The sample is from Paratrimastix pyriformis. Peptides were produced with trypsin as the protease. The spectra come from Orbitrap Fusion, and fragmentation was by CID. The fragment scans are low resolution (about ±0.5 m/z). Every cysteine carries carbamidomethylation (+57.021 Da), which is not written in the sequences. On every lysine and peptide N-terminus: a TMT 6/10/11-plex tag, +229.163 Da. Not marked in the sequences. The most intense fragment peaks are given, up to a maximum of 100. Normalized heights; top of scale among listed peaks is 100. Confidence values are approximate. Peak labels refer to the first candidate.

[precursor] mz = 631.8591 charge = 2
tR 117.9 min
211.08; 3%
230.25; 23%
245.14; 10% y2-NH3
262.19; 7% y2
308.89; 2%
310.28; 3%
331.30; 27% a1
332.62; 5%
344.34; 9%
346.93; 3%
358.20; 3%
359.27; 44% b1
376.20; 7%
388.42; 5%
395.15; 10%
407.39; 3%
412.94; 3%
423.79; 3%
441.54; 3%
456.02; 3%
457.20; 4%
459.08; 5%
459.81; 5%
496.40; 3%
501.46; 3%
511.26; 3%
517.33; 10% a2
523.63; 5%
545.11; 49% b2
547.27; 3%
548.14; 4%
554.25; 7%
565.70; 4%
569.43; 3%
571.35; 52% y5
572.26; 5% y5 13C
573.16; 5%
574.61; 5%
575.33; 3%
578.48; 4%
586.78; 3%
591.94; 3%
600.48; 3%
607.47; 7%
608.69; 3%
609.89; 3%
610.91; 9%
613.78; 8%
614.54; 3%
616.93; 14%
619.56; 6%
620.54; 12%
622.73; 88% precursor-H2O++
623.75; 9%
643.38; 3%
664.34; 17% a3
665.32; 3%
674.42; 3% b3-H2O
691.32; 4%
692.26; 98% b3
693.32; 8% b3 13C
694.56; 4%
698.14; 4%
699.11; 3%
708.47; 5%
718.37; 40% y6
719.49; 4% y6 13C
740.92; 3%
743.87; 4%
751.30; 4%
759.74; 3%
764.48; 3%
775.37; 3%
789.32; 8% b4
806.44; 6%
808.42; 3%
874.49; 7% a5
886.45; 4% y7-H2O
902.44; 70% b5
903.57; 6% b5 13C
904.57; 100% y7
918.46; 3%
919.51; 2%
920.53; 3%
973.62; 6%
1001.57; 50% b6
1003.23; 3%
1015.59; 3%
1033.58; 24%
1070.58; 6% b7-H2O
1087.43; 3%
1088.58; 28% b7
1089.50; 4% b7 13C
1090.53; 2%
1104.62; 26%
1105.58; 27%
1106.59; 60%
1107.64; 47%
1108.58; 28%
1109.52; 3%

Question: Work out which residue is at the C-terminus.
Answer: Arginine, i.e. R.

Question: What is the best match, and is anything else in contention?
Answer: EWFPLVSR
Match probability: 99%

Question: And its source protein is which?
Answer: C2 domain-containing protein (PAPYR_3272, A0ABQ8UP78), residues 79 to 86.

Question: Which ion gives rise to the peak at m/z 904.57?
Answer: m/z 904.57: y7, the last 7 residues (WFPLVSR), charge 1+.

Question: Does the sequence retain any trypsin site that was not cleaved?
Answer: Missed sites: 0.

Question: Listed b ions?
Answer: b1, b2, b3, b4, b5, b6 and b7.